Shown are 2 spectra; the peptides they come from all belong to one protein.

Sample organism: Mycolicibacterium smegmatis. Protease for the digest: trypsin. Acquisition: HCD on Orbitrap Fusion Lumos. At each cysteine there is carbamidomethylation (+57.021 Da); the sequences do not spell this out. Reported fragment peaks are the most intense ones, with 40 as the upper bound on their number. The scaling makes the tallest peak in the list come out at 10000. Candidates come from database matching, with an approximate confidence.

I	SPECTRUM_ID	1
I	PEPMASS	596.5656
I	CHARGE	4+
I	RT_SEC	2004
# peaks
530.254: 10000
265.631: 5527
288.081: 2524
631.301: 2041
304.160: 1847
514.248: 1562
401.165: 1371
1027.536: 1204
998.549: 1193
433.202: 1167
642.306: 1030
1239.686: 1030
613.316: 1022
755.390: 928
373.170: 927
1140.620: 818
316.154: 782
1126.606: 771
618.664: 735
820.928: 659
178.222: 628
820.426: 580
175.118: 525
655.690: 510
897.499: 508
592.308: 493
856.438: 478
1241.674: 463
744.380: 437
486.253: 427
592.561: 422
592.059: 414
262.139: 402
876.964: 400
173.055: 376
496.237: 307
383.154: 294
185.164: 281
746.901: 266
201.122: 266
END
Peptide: DGDILVGKVTPKGETELTPEER
Match confidence: very strong
Explained peaks: y4 at 530.254, y4(2+) at 265.631, b3 at 288.081, y5 at 631.301, y2 at 304.160, b5 at 514.248, b4 at 401.165, b10 at 998.549, y3 at 433.202, internal PKGETE at 642.306, b6 at 613.316, a4 at 373.170, y5(2+) at 316.154, b18(3+) at 618.664, b16(2+)+i at 820.928, b16(2+) at 820.426, y1 at 175.118, b9 at 897.499, p-17(4+) at 592.308, y6 at 744.380, a5 at 486.253, p-17(4+)+i at 592.561, p-18(4+) at 592.059, b17(2+) at 876.964, b2 at 173.055, b5-18 at 496.237, b4-18 at 383.154, b15-18(2+) at 746.901, internal VT at 201.122

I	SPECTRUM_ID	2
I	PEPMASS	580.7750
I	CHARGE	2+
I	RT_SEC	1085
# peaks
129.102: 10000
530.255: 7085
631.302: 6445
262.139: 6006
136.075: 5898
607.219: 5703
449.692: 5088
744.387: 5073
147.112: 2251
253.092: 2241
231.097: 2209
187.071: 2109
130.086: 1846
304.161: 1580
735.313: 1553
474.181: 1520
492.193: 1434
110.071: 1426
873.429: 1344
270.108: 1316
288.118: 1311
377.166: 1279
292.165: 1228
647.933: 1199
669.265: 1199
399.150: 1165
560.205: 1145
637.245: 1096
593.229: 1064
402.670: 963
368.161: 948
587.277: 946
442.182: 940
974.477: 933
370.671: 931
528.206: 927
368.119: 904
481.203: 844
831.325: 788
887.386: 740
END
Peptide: GETELTPEER
Match confidence: very strong
Explained peaks: y6 at 744.387, b2 at 187.071, y2 at 304.161, y7 at 873.429, b3-18 at 270.108, b3 at 288.118, b4-18 at 399.150, y8 at 974.477

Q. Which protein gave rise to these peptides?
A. DNA-directed RNA polymerase subunit beta (rpoB, P60281).

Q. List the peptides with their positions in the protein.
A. DGDILVGKVTPKGETELTPEER (789-810), GETELTPEER (801-810).

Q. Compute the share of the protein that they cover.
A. 22/1169 residues (2%).